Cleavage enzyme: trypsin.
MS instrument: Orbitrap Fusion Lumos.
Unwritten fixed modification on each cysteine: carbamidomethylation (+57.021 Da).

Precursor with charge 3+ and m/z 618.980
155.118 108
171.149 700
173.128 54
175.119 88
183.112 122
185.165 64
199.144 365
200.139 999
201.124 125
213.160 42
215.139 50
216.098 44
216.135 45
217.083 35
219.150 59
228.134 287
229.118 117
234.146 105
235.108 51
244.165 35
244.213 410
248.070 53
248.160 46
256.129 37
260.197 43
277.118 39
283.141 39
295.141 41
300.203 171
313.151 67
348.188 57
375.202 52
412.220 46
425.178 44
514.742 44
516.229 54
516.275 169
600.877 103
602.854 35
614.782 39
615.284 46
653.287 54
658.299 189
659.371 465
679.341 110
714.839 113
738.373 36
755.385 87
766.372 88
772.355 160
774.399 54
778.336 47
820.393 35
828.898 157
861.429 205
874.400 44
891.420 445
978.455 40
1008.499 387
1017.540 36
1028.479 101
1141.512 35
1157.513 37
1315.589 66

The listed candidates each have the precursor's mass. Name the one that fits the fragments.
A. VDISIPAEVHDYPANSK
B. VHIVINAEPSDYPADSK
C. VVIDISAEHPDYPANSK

C, sequence VVIDISAEHPDYPANSK.

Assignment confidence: 99%
Explained peaks:
234.15 y2
348.19 y3
516.28 y5
679.34 y6
891.42 y8
1028.48 y9
514.74 y9++
1157.51 y10
614.78 y11++
1315.59 y12
658.30 y12++
714.84 y13++
772.36 y14++
828.90 y15++
199.14 b2
216.14 y2-H2O
874.40 y8-NH3
171.15 a2
283.14 internal PAN
425.18 internal SAEH
615.28 y11++ iso1